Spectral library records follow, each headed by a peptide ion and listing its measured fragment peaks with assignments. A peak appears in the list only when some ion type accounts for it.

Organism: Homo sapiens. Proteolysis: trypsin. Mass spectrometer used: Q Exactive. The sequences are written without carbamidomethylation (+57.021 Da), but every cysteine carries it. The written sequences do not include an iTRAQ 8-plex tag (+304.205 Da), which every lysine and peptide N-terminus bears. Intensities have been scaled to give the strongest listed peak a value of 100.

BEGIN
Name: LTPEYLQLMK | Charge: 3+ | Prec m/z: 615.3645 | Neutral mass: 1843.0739
|M/Z|Relative|ion|
|:-:|:-:|:-:|
|101.071|12|imm. Q|
|104.053|18|imm. M|
|136.076|100|imm. Y|
|199.108|9|internal TP|
|227.103|24|internal PE|
|242.150|14|internal LQ|
|305.209|23|whole tag|
|390.166|11|internal PEY|
|418.294|54|b1|
|451.315|79|y1|
|501.331|29|b2-H2O|
|519.342|53|b2|
|582.356|52|y2|
|695.440|23|y3|
|745.437|78|b4|
|880.502|11|a5|
|908.501|44|b5|
|1021.582|11|b6|
END
Reliability: 99%